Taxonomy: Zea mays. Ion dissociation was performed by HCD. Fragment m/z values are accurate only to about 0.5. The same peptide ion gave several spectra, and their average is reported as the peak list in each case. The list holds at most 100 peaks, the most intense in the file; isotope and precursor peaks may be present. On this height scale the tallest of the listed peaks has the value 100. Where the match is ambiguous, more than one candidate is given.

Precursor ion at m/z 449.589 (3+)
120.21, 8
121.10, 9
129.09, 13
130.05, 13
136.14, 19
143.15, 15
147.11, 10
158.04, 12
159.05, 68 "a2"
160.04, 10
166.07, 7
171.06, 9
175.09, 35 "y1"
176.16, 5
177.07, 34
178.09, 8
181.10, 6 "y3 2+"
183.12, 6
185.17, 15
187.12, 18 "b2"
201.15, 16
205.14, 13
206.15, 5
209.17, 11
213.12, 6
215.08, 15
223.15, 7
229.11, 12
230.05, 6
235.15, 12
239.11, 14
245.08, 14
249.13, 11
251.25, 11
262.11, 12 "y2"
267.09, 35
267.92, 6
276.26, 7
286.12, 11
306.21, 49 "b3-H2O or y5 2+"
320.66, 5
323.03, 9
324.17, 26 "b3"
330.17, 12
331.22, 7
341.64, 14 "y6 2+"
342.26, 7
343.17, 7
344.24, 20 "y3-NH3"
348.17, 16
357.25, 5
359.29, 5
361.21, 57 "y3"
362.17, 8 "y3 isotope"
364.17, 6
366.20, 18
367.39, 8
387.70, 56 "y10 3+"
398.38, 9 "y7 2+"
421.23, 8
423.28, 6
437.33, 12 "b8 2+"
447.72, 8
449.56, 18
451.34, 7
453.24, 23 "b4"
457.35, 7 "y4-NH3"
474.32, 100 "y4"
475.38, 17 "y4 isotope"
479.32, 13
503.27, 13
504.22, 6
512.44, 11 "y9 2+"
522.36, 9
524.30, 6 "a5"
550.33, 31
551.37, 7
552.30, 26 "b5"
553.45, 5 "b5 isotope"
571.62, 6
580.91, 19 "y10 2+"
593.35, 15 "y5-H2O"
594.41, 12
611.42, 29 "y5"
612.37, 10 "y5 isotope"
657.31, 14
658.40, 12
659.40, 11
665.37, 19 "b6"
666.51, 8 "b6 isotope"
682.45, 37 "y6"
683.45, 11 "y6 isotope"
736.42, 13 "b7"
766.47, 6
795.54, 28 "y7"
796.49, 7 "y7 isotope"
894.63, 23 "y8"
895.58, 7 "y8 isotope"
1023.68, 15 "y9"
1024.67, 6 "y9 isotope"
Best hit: SVHEVIAHLVSR
Estimated confidence: 99%
Mods: none
Chemical formula: C59H99N19O17
Order taken from the database: S1-V2